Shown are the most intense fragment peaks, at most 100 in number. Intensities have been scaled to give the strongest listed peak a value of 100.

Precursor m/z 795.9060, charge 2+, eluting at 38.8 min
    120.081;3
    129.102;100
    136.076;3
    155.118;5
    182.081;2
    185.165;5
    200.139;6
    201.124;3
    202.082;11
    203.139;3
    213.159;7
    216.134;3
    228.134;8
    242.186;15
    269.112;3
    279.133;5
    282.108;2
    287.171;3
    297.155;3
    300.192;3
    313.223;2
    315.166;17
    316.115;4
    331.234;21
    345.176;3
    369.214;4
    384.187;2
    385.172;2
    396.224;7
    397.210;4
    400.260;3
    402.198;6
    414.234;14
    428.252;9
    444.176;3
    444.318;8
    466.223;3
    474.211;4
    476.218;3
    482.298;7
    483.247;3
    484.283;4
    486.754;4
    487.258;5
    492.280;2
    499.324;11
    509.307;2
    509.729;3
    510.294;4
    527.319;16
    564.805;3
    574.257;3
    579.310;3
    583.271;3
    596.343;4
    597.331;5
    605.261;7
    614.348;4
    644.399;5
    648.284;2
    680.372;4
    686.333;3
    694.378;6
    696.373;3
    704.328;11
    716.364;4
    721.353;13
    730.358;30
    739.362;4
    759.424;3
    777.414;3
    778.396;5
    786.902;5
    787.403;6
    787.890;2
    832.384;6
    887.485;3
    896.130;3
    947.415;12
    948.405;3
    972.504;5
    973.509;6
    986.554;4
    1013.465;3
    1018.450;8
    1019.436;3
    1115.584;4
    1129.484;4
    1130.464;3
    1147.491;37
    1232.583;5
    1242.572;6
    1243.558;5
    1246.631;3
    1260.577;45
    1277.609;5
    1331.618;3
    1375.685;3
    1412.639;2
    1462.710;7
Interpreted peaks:
mz,ion
203.14,y2+
331.23,y3+
444.32,y4+
644.40,y6+
759.42,y7+
887.49,y8+
986.55,y9+
1115.58,y10+
1246.63,y11+
1375.69,y12+
1462.71,y13+
216.13,b2+
345.18,b3+
476.22,b4+
605.26,b5+
704.33,b6+
832.38,b7+
947.42,b8+
474.21,b8++
1018.45,b9+
509.73,b9++
1147.49,b10+
574.26,b10++
1260.58,b11+
730.36,b13++
313.22,y3-H2O+
1129.48,b10-H2O+
1130.46,b10-NH3+
1242.57,b11-H2O+
1243.56,b11-NH3+
686.33,b12-NH3++
721.35,b13-H2O++
1232.58,a11+
786.90,precursor-H2O++
316.12,DAE internal
444.18,QDAE internal
787.40,precursor-H2O++ M+1
Top hit: KSEMEVQDAELKAL
Match confidence: 0.99
Next best: none
PTMs: none; Molecular formula: C67H115N17O25S; Precursor error: +0.2 ppm; Intensity explained: 42%; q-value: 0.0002; Taxon: Homo sapiens

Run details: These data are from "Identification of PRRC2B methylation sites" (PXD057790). Origin (species): Homo sapiens. Digest: chymotrypsin. Instrument: Q Exactive (fragmentation by HCD).